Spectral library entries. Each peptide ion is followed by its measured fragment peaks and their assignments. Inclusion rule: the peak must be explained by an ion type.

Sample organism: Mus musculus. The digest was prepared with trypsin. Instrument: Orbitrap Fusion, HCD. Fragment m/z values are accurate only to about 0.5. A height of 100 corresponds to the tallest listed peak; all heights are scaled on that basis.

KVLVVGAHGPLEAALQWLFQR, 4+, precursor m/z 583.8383
159.1,54 "Imm-W"
175.1,17 "y1"
286.2,6 "y2-NH3"
303.2,12 "y2"
324.3,4 "b3-NH3"
341.2,6 "b3"
375.3,4 "y5++"
440.3,9 "b4"
450.3,59 "y3"
451.3,23 "y3 isotope"
536.5,14 "b11++"
539.4,28 "b5"
563.4,55 "y4"
564.4,24 "y4 isotope"
601.0,50 "b12++"
622.5,25 "y10-H2O++ or b18-H2O+++"
636.7,79 "b13++"
672.1,100 "b14++"
728.6,26 "b15++"
749.4,72 "y5"
792.7,30 "b16++"
804.5,8 "b8"
877.5,29 "y6"
878.5,18 "y6 isotope"
885.8,9 "b17++"
973.6,6 "y7-NH3"
990.6,4 "y7"
1115.6,6 "y9-NH3"
1116.7,5 "y9-NH3 isotope"
1200.8,2 "b12"
1342.8,3 "b14"
1343.9,3 "b14 isotope"
Confidence: near certain

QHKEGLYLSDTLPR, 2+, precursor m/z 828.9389
175.1,10 "y1"
248.1,8 "b2-H2O"
249.1,11 "b2-NH3"
266.1,8 "b2"
486.3,10 "y4"
676.4,5 "b6-NH3"
688.6,6 "y6"
696.6,11 "y12++"
801.5,18 "y7"
820.2,100 "precursor-H2O++"
964.5,12 "y8"
1056.6,5 "b9"
1077.7,6 "y9"
1134.7,17 "y10"
1135.7,8 "y10 isotope"
1143.5,8 "a10"
1263.7,14 "y11"
1264.7,9 "y11 isotope"
1391.8,12 "y12"
1392.8,7 "y12 isotope"
Confidence: near certain